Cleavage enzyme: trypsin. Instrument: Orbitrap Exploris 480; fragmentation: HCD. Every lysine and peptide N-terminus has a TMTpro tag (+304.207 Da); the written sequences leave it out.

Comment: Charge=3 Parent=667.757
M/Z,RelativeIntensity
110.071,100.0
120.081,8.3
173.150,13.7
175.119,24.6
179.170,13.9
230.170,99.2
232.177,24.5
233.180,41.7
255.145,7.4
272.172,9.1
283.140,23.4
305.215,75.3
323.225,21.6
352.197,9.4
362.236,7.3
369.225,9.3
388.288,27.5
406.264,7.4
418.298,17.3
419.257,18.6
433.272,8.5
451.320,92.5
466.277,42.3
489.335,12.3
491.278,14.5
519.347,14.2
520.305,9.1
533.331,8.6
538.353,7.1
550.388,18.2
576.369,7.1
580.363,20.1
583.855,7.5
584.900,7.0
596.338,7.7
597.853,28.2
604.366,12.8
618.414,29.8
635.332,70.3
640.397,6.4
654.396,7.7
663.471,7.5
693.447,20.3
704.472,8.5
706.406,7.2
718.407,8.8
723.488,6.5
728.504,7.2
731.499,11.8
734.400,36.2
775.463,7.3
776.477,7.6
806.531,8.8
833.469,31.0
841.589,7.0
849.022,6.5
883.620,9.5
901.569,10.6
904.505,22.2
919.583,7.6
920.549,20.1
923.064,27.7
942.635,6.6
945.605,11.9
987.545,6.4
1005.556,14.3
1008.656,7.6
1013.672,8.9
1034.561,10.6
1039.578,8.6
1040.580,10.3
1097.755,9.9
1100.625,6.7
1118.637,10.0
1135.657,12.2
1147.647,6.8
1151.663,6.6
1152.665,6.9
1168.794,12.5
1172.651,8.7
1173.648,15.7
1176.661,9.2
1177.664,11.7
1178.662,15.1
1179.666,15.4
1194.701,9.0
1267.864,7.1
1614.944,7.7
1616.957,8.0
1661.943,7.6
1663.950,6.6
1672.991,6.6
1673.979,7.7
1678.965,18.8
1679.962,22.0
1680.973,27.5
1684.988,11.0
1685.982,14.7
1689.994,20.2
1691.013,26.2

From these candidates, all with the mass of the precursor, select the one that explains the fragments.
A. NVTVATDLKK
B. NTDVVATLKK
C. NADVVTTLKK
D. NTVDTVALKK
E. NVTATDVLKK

Best fit: B

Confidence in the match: 99%
Peaks accounted for: {"305.215": "whole tag", "419.257": "b(1)", "451.320": "y(1)", "520.305": "b(2)", "584.900": "y(5) 2+", "635.332": "b(3)", "706.406": "a(4)", "734.400": "b(4)", "833.469": "b(5)", "883.620": "y(2)", "904.505": "b(6)", "987.545": "b(7)-H2O", "1005.556": "b(7)", "1097.755": "y(4)", "1100.625": "b(8)-H2O", "1118.637": "b(8)", "1168.794": "y(5)", "1267.864": "y(6)"}